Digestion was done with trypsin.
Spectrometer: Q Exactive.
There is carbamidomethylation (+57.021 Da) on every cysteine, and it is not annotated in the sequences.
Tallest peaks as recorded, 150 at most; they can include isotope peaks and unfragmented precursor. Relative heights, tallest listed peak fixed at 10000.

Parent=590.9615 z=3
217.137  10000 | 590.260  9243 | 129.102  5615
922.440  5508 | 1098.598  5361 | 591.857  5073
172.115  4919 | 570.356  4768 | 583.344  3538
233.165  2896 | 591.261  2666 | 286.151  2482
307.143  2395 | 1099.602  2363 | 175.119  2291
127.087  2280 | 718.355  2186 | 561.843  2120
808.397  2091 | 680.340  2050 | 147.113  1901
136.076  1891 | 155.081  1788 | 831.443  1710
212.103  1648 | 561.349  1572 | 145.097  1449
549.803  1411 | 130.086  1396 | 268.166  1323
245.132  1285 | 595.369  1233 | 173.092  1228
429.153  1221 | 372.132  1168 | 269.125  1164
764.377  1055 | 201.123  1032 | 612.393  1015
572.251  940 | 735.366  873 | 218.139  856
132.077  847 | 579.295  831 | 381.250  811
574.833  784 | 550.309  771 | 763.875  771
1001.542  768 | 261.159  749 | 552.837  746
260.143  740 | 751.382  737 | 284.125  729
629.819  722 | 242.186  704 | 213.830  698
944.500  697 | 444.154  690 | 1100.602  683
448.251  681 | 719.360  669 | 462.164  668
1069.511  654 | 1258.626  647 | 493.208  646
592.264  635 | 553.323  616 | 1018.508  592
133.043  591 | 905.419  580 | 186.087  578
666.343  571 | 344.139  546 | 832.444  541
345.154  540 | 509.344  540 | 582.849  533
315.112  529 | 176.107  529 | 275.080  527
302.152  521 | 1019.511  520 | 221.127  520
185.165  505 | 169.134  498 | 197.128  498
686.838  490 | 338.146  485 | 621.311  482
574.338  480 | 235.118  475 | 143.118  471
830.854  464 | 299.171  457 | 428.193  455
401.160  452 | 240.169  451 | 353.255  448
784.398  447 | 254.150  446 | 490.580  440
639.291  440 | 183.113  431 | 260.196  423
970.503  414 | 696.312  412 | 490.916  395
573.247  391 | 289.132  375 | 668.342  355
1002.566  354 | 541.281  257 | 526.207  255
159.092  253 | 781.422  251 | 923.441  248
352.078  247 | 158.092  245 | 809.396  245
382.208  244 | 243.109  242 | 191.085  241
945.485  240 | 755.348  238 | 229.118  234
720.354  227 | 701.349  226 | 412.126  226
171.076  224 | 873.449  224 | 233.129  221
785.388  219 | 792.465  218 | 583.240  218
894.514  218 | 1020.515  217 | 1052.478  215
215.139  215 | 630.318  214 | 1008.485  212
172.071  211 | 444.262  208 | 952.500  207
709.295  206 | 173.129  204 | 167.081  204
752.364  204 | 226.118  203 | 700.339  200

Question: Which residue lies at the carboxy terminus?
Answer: Lysine, K.

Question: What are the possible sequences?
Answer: MLGPNCPGIIKPGECK
Estimated probability: 99%

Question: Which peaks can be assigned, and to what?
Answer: y1 (147.113); y2 (307.143); y4 (493.208); y6 (718.355); y7 (831.443); y9 (1001.542); y10 (1098.598); y10^2 (549.803); y11 (1258.626); y11^2 (629.819); y12^2 (686.838); y13^2 (735.366); y13^3 (490.580); y14^2 (763.875); b2 (245.132); b3 (302.152); y1-H2O (129.102); y1-NH3 (130.086); y2-H2O (289.132); y5-H2O (572.251); y6-H2O (700.339); a2 (217.137); internal LGP (268.166); internal GPN (269.125); internal PGE (284.125); internal CPG (315.112); internal PNC (372.132); internal PGII (381.250); internal LGPN (382.208); internal CPGI (428.193); internal GPNC (429.153); internal PGEC (444.154); internal PGIIK (509.344); internal PNCPG (526.207); internal PNCPGI (639.291); Imm-C(cam) (133.043); a2 13C (218.139); y13^3 13C (490.916); y10^2 13C (550.309); y11^2 13C (630.318); y6 13C (719.360); y14^2 13C (764.377); y7 13C (832.444); y10 13C (1099.602); y10 13C2 (1100.602)